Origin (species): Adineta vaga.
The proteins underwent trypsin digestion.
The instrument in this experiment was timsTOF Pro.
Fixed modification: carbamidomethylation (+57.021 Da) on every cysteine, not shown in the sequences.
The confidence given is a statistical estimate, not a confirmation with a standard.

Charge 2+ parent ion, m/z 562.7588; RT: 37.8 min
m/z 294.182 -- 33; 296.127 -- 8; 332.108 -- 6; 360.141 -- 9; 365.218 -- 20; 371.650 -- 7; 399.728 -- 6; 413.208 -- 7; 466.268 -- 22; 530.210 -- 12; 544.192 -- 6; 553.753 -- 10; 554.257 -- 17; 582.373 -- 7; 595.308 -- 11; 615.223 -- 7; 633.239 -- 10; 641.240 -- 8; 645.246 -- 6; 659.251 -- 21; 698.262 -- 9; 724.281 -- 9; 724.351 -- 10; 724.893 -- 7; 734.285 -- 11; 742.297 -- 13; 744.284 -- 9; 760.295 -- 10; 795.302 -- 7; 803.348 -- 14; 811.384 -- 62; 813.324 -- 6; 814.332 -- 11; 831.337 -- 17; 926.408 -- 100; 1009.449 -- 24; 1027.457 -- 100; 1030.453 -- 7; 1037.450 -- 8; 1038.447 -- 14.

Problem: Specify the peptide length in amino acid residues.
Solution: The peptide has 10 residues.

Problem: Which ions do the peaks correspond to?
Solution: 294.182 [y(2)+] | 296.127 [b(3)-H2O+] | 332.108 [internal DSE] | 360.141 [internal EET] | 365.218 [y(3)+] | 466.268 [y(4)+] | 530.210 [b(5)+] | 553.753 [parent-H2O++] | 595.308 [y(5)+] | 641.240 [b(6)-H2O+] | 659.251 [b(6)+] | 724.351 [y(6)+] | 760.295 [b(7)+] | 811.384 [y(7)+] | 813.324 [b(8)-H2O+] | 831.337 [b(8)+] | 926.408 [y(8)+] | 1009.449 [y(9)-H2O+] | 1027.457 [y(9)+]

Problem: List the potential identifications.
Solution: {"PTDSEETAFK": "confident, 99%"}

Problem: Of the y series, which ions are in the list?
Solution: y2, y3, y4, y5, y6, y7, y8 and y9.

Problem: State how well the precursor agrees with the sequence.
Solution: The deviation from the calculated m/z of 562.7589 is -0.3 ppm.

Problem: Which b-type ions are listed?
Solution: b5, b6, b7 and b8.

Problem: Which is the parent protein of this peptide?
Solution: Malate dehydrogenase (EDS130_LOCUS13977, A0A815WSE1, Adineta ricciae), residues 75 to 84; number of other genes with the same peptide: 3.